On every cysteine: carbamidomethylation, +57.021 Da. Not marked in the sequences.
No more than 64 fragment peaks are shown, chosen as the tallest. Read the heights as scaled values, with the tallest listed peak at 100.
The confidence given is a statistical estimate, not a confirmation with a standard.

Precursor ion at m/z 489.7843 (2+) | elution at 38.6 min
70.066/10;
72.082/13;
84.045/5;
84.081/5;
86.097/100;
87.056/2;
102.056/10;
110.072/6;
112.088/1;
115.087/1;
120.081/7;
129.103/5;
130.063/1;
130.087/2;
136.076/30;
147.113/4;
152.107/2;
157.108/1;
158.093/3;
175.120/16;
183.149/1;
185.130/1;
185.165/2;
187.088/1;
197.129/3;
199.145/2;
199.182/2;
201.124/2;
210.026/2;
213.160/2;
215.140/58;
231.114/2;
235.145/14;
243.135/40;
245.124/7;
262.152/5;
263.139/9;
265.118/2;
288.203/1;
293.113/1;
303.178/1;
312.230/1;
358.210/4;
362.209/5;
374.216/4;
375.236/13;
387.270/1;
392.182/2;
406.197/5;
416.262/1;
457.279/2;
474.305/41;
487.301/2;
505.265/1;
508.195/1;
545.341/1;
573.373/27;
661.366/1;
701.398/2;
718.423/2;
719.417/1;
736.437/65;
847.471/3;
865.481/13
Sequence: LEYVVLSR (secure)
Modified residues: none; Molecular formula: C45H75N11O13; Precursor error: -0.5 ppm; Bonds covered: 7 of 7; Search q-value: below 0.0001; Protein match: Tim44-like domain-containing protein (FUG_LOCUS251709, A0A2H3H7L6); Organism: Gibberella zeae
What each peak is:
70.066/10 (none);
72.082/13 (imm V);
84.045/5 (imm E-H2O);
84.081/5 (none);
86.097/100 (imm L/I);
87.056/2 (none);
102.056/10 (imm E);
110.072/6 (none);
112.088/1 (imm R-NH3);
115.087/1 (none);
120.081/7 (none);
129.103/5 (none);
130.063/1 (none);
130.087/2 (none);
136.076/30 (imm Y);
147.113/4 (none);
152.107/2 (none);
157.108/1 (y1-H2O);
158.093/3 (y1-NH3);
175.120/16 (y1);
183.149/1 (none);
185.130/1 (none);
185.165/2 (internal VL-CO);
187.088/1 (none);
197.129/3 (none);
199.145/2 (internal VV);
199.182/2 (none);
201.124/2 (internal LS);
210.026/2 (none);
213.160/2 (internal VL);
215.140/58 (a2);
231.114/2 (none);
235.145/14 (internal YV-CO);
243.135/40 (b2);
245.124/7 (y2-NH3);
262.152/5 (y2);
263.139/9 (internal YV);
265.118/2 (internal EY-CO);
288.203/1 (none);
293.113/1 (internal EY);
303.178/1 (none);
312.230/1 (internal VVL);
358.210/4 (y3-NH3);
362.209/5 (internal YVV);
374.216/4 (none);
375.236/13 (y3);
387.270/1 (none);
392.182/2 (internal EYV);
406.197/5 (b3);
416.262/1 (none);
457.279/2 (y4-NH3);
474.305/41 (y4);
487.301/2 (none);
505.265/1 (b4);
508.195/1 (none);
545.341/1 (none);
573.373/27 (y5);
661.366/1 (none);
701.398/2 (none);
718.423/2 (y6-H2O);
719.417/1 (y6-NH3);
736.437/65 (y6);
847.471/3 (y7-H2O);
865.481/13 (y7)

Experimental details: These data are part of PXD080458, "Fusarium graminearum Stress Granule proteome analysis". The sample derives from Fusarium graminearum. The sample: extract: stress granule-enriched fraction. Peptides were produced with trypsin as the protease. The measurements were made on Q Exactive.